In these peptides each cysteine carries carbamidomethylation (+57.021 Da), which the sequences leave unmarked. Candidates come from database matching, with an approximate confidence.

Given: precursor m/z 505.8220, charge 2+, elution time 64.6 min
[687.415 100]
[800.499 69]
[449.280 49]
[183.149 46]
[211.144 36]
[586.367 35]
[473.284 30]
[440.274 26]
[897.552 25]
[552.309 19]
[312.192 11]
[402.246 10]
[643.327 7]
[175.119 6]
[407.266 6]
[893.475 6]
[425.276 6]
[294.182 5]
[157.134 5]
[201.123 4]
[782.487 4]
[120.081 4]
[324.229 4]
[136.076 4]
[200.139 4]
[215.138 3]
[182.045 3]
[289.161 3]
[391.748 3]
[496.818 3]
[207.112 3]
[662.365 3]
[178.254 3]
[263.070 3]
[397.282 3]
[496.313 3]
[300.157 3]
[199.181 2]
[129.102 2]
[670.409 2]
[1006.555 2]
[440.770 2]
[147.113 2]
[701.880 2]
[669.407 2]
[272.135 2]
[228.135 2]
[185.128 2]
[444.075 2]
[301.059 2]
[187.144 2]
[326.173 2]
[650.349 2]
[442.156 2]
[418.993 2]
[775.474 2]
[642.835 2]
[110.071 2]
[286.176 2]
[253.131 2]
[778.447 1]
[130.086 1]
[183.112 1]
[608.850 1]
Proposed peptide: LPLTLAINR (99%)
Modifications: none; Molecular formula: C46H83N13O12; Monoisotopic mass: 1009.6284 Da; Error: +1.0 ppm; Explained intensity: 83%; Bonds covered: 8 of 8; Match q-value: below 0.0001; Measured neutral mass: 1009.629 Da
What each peak is:
[687.415 100] y6
[800.499 69] y7
[449.280 49] y8^2
[183.149 46] a2
[211.144 36] b2
[586.367 35] y5
[473.284 30] y4
[440.274 26] y8-H2O^2
[897.552 25] y8
[552.309 19] ?
[312.192 11] internal PLT
[402.246 10] y3
[643.327 7] ?
[175.119 6] y1
[407.266 6] b4-H2O
[893.475 6] ?
[425.276 6] b4
[294.182 5] internal PLT-H2O
[157.134 5] ?
[201.123 4] ?
[782.487 4] y7-H2O
[120.081 4] ?
[324.229 4] b3
[136.076 4] ?
[200.139 4] internal IN-CO
[215.138 3] internal LT
[182.045 3] ?
[289.161 3] y2
[391.748 3] y7-H2O^2
[496.818 3] parent-H2O^2
[207.112 3] ?
[662.365 3] ?
[178.254 3] ?
[263.070 3] ?
[397.282 3] a4
[496.313 3] internal PLTLA
[300.157 3] ?
[199.181 2] ?
[129.102 2] ?
[670.409 2] ?
[1006.555 2] ?
[440.770 2] y8-NH3^2
[147.113 2] ?
[701.880 2] ?
[669.407 2] y6-H2O
[272.135 2] y2-NH3
[228.135 2] internal IN
[185.128 2] ?
[444.075 2] ?
[301.059 2] ?
[187.144 2] internal LT-CO
[326.173 2] ?
[650.349 2] ?
[442.156 2] ?
[418.993 2] ?
[775.474 2] ?
[642.835 2] ?
[110.071 2] ?
[286.176 2] internal TLA
[253.131 2] ?
[778.447 1] ?
[130.086 1] ?
[183.112 1] ?
[608.850 1] ?
Probable second peptide in the scan: LADIPIDKFEQVK (3+), giving y1 147.113, b2 185.128, b3 300.157, y5 650.349, y6 778.447, y7 893.475, y8 1006.555

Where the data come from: The sample was sourced from Moorella thermoacetica ATCC 39073. Sample details: strain: ATCC 39073. Digestion was done with trypsin. For these measurements the instrument was Orbitrap Fusion Lumos and fragmentation was done by HCD.